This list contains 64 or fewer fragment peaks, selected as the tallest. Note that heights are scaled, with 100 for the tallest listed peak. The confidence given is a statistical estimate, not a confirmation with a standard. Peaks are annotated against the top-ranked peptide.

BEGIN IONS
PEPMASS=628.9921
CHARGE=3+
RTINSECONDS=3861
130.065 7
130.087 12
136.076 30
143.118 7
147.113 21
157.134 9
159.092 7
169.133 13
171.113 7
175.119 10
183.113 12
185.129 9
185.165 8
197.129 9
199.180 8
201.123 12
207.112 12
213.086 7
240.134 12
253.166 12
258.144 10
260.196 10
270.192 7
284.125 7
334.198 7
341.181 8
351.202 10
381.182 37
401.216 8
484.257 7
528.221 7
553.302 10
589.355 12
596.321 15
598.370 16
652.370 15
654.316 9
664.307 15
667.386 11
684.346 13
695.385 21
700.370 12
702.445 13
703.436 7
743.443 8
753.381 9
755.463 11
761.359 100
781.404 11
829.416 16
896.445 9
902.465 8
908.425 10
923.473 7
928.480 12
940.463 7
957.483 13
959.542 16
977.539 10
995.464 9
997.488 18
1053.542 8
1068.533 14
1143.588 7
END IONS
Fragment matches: [(147.113, "y1 +K"), (664.307, "y5"), (761.359, "y6 +P"), (381.182, "y6++"), (908.425, "y7 +F"), (995.464, "y8 +S"), (743.443, "b7"), (977.539, "b9 +FS"), (130.087, "y1-NH3"), (959.542, "b9-H2O"), (753.381, "b13-H2O++"), (401.216, "internal PVGF"), (528.221, "internal PC(pam)QQ")]
Proposed peptide: KLPVGFTFSFPC(pam)QQSK
Conf.: 90%
Modified residues: propionamide on C12
Share of listed intensity explained: 32%
Cleavages seen: 6 of 15
Protein: Hexokinase-1 (HK1, P19367)
Position in protein: 147-162
Taxon: Homo sapiens
Likely interfering peptide: IRPGEFEQFESTIGFK [z=3] - b2 270.192, y3 351.202, y6 652.370, y7 781.404, b7 829.416, y8 928.480

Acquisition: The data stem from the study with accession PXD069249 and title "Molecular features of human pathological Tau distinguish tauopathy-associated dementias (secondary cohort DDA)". organism=Homo sapiens. The sample: material: brain tissue, Brodmann area 39; extract: sarkosyl-insoluble fraction; clinical group: progressive supranuclear palsy. Protein cleavage by trypsin. Acquisition: HCD on Q Exactive HF.